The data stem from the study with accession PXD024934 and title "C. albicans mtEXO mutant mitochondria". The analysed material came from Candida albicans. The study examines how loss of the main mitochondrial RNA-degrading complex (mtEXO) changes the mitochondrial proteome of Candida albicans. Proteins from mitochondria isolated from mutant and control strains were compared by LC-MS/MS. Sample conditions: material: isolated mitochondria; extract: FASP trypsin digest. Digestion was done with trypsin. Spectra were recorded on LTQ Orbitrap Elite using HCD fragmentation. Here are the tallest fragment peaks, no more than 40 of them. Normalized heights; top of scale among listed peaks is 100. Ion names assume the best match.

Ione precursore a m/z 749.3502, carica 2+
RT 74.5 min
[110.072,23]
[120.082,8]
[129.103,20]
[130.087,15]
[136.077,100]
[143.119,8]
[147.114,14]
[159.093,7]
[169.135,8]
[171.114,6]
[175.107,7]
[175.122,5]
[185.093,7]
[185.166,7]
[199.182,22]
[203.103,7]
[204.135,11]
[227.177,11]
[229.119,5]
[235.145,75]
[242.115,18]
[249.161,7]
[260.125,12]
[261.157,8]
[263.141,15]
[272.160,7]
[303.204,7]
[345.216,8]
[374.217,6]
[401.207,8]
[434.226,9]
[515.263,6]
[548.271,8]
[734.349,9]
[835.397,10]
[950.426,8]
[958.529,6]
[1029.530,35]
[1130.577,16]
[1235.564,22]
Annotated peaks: 136.077 immonium Y | 235.145 a2 | 1235.564 y11 | 129.103 y1-H2O | 263.141 b2 | 130.087 y1-NH3 | 147.114 y1 | 835.397 y7 | 434.226 y4 | 734.349 y6 | 548.271 b5 | 950.426 b8 | 159.093 immonium W | 229.119 int. DL
Match: YVGDLDTWNSAEK
Confidence in the match: confident
Molecular formula: C66H96N16O24; Calculated mass: 1496.6783 Da; Error: +5.0 ppm; Intensity explained: 54%; Bond coverage: 7 of 12; Residues whose order the peaks leave open: Y1-V2, G3-L5, S10-E12